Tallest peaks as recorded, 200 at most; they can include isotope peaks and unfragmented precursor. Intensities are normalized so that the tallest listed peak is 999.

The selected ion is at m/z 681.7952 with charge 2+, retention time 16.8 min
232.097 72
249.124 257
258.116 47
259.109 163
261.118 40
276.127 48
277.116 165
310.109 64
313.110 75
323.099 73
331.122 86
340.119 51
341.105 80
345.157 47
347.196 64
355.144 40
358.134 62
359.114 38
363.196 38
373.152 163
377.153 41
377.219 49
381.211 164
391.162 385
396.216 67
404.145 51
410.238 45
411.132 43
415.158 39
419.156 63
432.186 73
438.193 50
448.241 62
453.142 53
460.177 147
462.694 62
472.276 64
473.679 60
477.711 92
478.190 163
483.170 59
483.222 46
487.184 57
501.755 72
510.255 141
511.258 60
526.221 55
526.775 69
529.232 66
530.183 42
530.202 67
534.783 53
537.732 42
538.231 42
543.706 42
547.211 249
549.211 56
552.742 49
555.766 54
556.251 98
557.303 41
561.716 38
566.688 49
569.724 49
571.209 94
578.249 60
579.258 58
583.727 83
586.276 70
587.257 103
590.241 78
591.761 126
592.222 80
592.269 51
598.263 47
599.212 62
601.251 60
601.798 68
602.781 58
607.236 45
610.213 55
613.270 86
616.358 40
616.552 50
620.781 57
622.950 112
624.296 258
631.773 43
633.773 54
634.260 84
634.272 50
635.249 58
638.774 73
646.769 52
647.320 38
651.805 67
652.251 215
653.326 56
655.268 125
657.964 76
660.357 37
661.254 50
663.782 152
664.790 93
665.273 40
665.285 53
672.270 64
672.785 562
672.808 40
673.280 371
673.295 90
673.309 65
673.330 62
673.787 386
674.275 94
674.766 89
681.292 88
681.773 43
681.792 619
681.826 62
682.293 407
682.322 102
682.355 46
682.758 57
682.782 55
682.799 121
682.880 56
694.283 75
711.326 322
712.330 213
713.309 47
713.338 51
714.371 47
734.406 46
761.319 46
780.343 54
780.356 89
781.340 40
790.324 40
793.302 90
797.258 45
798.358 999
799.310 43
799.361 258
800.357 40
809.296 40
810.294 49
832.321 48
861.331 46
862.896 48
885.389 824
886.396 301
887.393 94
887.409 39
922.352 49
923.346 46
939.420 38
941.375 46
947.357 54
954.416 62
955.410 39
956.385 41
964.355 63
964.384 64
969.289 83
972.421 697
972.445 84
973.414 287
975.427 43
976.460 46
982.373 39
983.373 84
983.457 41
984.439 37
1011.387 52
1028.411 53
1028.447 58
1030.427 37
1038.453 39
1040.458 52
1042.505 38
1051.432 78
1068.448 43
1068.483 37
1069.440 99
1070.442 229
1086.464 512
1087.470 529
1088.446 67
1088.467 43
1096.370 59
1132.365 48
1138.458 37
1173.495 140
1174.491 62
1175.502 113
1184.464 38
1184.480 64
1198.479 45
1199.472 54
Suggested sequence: (+42.01)-FSNSSSSNEFSK
Assignment confidence: probable, 90%
Alternatives: n/a
PTMs: acetylation on the N-terminus | Molecular formula: C57H83N15O24 | Calculated monoisotopic mass: 1361.5735 Da | Mass error: +1.7 ppm | Matched intensity: 51% | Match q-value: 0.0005 | From protein: Filaggrin-2 (FLG2, Q5D862) | Residues: 404-415 | Measured neutral mass: 1361.576 Da | Residues the ladder does not order: F10-K12
Annotation: 249.124 -> a2 | 259.109 -> b2-H2O | 277.116 -> b2 | 313.110 -> internal SNE-H2O | 331.122 -> internal SNE | 373.152 -> b3-H2O | 381.211 -> y3 | 391.162 -> b3 | 460.177 -> b4-H2O | 477.711 -> y9-H2O 2+ | 478.190 -> b4 | 510.255 -> y4 | 511.258 -> y4 M+1 | 547.211 -> b5-H2O | 578.249 -> y11-H2O 2+ | 587.257 -> y11 2+ | 624.296 -> y5 | 652.251 -> b6 | 672.785 -> precursor-H2O 2+ | 673.280 -> precursor-H2O 2+ M+1 | 681.792 -> precursor 2+ | 682.293 -> precursor 2+ M+1 | 711.326 -> y6 | 712.330 -> y6 M+1 | 713.338 -> y6 M+2 | 780.343 -> y7-H2O | 781.340 -> y7-H2O M+1 | 798.358 -> y7 | 799.361 -> y7 M+1 | 885.389 -> y8 | 886.396 -> y8 M+1 | 887.393 -> y8 M+2 | 954.416 -> y9-H2O | 964.355 -> b9-H2O | 972.421 -> y9 | 982.373 -> b9 | 1068.448 -> y10-H2O | 1069.440 -> y10-NH3 | 1086.464 -> y10 | 1087.470 -> y10 M+1 | 1088.467 -> y10 M+2 | 1173.495 -> y11 | 1174.491 -> y11 M+1

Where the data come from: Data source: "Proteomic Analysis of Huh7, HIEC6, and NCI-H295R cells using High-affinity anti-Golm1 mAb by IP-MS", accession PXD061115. The analysed material came from Homo sapiens. The proteins underwent trypsin digestion. The spectra were recorded on Bruker Daltonics timsTOF series.